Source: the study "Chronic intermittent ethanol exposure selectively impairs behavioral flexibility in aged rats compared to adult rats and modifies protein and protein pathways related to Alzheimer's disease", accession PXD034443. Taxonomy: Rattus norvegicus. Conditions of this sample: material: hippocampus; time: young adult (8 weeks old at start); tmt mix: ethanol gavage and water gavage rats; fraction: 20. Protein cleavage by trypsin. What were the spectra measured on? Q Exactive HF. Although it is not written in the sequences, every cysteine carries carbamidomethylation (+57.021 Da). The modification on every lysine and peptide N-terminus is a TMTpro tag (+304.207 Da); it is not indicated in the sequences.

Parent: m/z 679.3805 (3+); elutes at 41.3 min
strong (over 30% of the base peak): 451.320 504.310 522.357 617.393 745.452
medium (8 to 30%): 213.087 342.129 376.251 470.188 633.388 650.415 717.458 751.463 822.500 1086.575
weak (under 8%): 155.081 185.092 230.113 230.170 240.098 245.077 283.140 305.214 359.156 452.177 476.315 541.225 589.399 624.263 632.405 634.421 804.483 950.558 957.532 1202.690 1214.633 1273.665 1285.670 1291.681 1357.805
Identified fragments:
internal PD-CO 185.092
internal PD 213.087
internal TQ 230.113
internal DE 245.077
tag ion 305.214
internal PDE 342.129
b1 376.251
y1 451.320
internal QPDE 470.188
a2 476.315
b2 504.310
y2 522.357
internal PDEQA 541.225
a3 589.399
b3 617.393
y3-H2O 632.405
y3-NH3 633.388
y3 650.415
a4 717.458
b4 745.452
y4 751.463
y5-H2O 804.483
y5 822.500
y6 950.558
b6 957.532
b7 1086.575
b8 1214.633
y9-H2O 1273.665
b9 1285.670
y9 1291.681
Proposed sequence: AQIQPDEQATQAK - 0.99
Mods: only the fixed ones | Formula: C75[13C]14H148N20[15N]4O29 | Theoretical neutral mass: 2035.1195 Da | Precursor error: +0.1 ppm | Share of listed intensity explained: 92% | Source protein: A-kinase anchor protein 5 (Akap5, P24587) | Protein positions: 158-170 | Residues whose order the peaks leave open: P5-D6